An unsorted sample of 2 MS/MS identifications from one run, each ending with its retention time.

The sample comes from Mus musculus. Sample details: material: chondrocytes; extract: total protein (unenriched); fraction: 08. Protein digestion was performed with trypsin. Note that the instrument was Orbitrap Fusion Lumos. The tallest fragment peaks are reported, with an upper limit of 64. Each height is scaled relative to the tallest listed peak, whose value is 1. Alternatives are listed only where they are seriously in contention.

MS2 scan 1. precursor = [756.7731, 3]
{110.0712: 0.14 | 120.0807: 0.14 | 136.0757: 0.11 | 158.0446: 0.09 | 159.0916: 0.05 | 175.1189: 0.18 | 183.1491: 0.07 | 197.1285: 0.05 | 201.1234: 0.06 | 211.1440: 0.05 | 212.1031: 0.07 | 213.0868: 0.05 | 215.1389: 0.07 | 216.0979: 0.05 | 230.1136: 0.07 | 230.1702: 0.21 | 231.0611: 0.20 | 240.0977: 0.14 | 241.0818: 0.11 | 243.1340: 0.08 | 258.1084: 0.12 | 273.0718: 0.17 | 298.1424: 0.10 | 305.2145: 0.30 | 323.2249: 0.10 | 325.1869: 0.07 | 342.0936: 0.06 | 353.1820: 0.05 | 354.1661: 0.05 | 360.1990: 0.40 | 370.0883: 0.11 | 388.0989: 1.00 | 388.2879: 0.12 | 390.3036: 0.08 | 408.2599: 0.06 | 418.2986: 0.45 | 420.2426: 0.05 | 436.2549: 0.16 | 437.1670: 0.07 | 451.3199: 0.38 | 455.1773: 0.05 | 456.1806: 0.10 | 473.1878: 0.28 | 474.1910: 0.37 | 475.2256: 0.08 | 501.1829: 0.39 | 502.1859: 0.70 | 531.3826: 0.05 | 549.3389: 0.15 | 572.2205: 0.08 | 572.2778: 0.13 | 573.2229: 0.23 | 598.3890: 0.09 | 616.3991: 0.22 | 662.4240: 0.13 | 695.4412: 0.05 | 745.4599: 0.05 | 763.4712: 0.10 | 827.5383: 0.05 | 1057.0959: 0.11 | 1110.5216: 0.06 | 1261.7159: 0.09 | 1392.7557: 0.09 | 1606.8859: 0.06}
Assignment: (+304.21)-MLITIMGTVK(+304.21)PN(+0.98)ANR
ID confidence: fairly confident
Marked peaks: y(3) (360.1990), cleaved tag (305.2145), y(1) (175.1189), b(1) (436.2549), b(2) (549.3389), y(5) (572.2778), b(3) (662.4240), b(4) (763.4712), y(10) (1392.7557), y(9) (1261.7159), y(4) (475.2256), a(1) (408.2599), y(12) (1606.8859), b(4)-H2O (745.4599)
Eluted at 107.6 min

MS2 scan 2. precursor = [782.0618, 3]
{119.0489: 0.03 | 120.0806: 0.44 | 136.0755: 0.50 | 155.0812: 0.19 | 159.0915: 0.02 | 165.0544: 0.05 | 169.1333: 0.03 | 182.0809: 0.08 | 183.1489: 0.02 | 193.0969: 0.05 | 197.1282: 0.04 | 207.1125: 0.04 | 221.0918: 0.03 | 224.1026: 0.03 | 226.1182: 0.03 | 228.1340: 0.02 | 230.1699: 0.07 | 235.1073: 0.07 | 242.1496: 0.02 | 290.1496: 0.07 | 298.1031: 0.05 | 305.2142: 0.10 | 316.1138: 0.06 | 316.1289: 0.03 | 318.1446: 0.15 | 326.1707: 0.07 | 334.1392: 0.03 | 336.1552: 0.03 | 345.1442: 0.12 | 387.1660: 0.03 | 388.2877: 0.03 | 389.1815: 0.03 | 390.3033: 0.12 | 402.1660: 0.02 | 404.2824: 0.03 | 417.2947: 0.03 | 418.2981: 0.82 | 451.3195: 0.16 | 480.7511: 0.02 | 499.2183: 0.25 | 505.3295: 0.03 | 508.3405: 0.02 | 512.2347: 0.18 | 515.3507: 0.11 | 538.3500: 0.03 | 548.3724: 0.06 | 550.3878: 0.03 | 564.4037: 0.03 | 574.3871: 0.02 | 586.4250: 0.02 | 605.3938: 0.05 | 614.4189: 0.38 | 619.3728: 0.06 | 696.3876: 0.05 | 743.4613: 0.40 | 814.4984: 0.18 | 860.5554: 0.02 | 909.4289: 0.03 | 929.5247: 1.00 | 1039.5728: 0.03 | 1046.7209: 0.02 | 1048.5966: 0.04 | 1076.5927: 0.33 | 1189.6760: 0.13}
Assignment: (+304.21)-IPVEADFLYAYSTAPGYY
ID confidence: confident
Marked peaks: b(6) (929.5247), b(1) (418.2981), Imm-Y (136.0755), Imm-F (120.0806), b(4) (743.4613), b(3) (614.4189), b(7) (1076.5927), y(4) (499.2183), int(PG) (155.0812), int(PVEAD) (512.2347), b(5) (814.4984), int(PGY) (318.1446), b(8) (1189.6760), a(1) (390.3033), y(2) (345.1442), b(2) (515.3507), cleaved tag (305.2142), y(1) (182.0809), int(YA) (235.1073), int(PVE) (326.1707), int(EAD) (316.1138), int(EAD-H2O) (298.1031), int(GY-CO) (193.0969), int(YA-CO) (207.1125), a(7) (1048.5966), int(PV) (197.1282), int(ADF) (334.1392), int(PV-CO) (169.1333), int(GY) (221.0918), int(APG) (226.1182), int(APGY) (389.1815), a(3) (586.4250), y(3) (402.1660)
Eluted at 126.8 min